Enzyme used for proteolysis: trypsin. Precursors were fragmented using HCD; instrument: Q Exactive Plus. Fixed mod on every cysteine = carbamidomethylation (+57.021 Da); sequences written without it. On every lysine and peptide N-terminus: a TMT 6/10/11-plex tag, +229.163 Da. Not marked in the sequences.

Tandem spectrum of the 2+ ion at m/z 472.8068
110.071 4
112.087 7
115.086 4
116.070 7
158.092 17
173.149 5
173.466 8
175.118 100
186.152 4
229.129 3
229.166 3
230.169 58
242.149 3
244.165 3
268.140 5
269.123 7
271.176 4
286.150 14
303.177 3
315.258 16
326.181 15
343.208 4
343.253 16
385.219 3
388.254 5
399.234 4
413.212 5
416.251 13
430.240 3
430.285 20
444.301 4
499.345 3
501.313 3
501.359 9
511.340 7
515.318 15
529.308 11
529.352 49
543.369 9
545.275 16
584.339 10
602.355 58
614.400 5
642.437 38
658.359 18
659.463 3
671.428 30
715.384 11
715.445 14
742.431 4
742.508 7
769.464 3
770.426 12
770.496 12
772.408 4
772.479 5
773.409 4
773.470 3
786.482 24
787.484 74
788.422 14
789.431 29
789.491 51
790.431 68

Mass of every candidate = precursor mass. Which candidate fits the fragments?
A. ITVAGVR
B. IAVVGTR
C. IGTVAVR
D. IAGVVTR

Final answer: A, ITVAGVR. Match counts for b and y ions: 9 for A, 4 for B, 6 for C and 4 for D.

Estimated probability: 95%
Identified fragments:
175.118 → y1
501.313 → y5
602.355 → y6
343.253 → b1
444.301 → b2
543.369 → b3
614.400 → b4
671.428 → b5
770.496 → b6
158.092 → y1-NH3
385.219 → y4-NH3
315.258 → a1
112.087 → imm. R-NH3
230.169 → tag ion